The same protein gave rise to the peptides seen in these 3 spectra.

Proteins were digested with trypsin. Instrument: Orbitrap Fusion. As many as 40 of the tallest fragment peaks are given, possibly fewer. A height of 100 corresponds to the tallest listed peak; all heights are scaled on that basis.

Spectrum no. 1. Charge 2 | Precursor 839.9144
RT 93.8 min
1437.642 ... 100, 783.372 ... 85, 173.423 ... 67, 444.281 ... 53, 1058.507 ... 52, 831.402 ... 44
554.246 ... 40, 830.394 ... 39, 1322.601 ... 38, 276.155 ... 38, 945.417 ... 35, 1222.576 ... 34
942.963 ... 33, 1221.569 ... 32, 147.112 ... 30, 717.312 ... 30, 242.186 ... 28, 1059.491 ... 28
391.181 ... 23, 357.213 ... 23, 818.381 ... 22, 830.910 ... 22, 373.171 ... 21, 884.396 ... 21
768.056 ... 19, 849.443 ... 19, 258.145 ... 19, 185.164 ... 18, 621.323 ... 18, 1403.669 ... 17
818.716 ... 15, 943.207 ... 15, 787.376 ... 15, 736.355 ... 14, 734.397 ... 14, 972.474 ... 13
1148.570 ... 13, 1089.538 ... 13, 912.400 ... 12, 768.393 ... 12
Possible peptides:
  IKDTYLDLYYDEK, secure, 99%
Annotated peaks:
| m/z | ion |
|---|---|
| 147.112 | y(1) |
| 242.186 | b(2) |
| 258.145 | y(2)-H2O |
| 276.155 | y(2) |
| 357.213 | b(3) |
| 373.171 | y(3)-H2O |
| 391.181 | y(3) |
| 554.246 | y(4) |
| 621.323 | b(5) |
| 717.312 | y(5) |
| 734.397 | b(6) |
| 783.372 | y(12)++ |
| 830.394 | y(6) |
| 830.910 | p-H2O++ |
| 831.402 | p-NH3++ |
| 849.443 | b(7) |
| 945.417 | y(7) |
| 1058.507 | y(8) |
| 1221.569 | y(9) |
| 1222.576 | y(9) iso1 |
| 1322.601 | y(10) |
| 1403.669 | b(11) |
| 1437.642 | y(11) |

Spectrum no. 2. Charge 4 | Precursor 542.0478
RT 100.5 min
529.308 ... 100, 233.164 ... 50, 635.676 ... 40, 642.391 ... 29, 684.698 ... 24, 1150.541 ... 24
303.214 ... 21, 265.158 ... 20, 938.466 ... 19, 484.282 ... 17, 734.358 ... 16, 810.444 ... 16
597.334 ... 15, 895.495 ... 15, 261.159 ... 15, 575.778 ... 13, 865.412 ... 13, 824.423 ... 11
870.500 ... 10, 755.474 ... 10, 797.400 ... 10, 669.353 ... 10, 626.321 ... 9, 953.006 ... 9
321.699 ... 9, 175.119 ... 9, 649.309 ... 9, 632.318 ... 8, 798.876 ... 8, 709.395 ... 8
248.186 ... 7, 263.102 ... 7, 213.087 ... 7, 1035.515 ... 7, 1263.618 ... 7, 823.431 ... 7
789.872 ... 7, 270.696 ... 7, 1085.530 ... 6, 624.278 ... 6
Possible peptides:
  IFDGLGRPIDGGPDILPEKR, secure, 99%
Annotated peaks:
| m/z | ion |
|---|---|
| 175.119 | y(1) |
| 213.087 | internal-PD |
| 233.164 | a(2) |
| 261.159 | b(2) |
| 263.102 | internal-FD |
| 265.158 | y(4)++ |
| 303.214 | y(2) |
| 321.699 | y(5)++ |
| 484.282 | y(8)++ |
| 529.308 | y(4) |
| 597.334 | y(17)+++ |
| 635.676 | y(18)+++ |
| 642.391 | y(5) |
| 684.698 | y(19)+++ |
| 755.474 | y(6) |
| 810.444 | y(15)++ |
| 870.500 | y(7) |
| 895.495 | y(17)++ |
| 953.006 | y(18)++ |

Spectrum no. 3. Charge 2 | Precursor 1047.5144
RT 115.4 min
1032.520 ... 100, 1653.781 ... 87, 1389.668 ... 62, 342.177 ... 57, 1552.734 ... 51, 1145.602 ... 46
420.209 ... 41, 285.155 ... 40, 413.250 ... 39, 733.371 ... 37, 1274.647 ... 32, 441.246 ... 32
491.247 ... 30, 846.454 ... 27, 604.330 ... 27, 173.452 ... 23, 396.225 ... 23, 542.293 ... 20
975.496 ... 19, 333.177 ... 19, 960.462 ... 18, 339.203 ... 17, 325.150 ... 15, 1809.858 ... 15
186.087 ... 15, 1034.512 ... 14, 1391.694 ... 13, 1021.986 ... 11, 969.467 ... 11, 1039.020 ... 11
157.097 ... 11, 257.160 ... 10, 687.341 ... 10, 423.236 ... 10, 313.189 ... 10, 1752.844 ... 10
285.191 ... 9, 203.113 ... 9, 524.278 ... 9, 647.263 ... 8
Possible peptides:
  GVQGVTYDELGEIELASGEK, secure, 99%
Annotated peaks:
| m/z | ion |
|---|---|
| 157.097 | b(2) |
| 186.087 | internal-QG |
| 257.160 | a(3) |
| 285.155 | b(3) |
| 325.150 | b(4)-NH3 |
| 333.177 | y(3) |
| 342.177 | b(4) |
| 413.250 | a(5) |
| 420.209 | y(4) |
| 423.236 | b(5)-H2O |
| 441.246 | b(5) |
| 491.247 | y(5) |
| 524.278 | b(6)-H2O |
| 542.293 | b(6) |
| 604.330 | y(6) |
| 687.341 | b(7)-H2O |
| 733.371 | y(7) |
| 846.454 | y(8) |
| 960.462 | y(18)-H2O++ |
| 969.467 | y(18)++ |
| 975.496 | y(9) |
| 1032.520 | y(10) |
| 1145.602 | y(11) |
| 1274.647 | y(12) |
| 1389.668 | y(13) |
| 1552.734 | y(14) |
| 1653.781 | y(15) |
| 1752.844 | y(16) |
| 1809.858 | y(17) |

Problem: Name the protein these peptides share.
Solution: V-type ATP synthase beta chain (atpB, C0DAB5, [Clostridium] asparagiforme).

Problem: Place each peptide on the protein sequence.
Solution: GVQGVTYDELGEIELASGEK (20-39), IFDGLGRPIDGGPDILPEKR (89-108), IKDTYLDLYYDEK (445-457).

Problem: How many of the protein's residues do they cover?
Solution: Out of 457 residues, 53; that is 12%.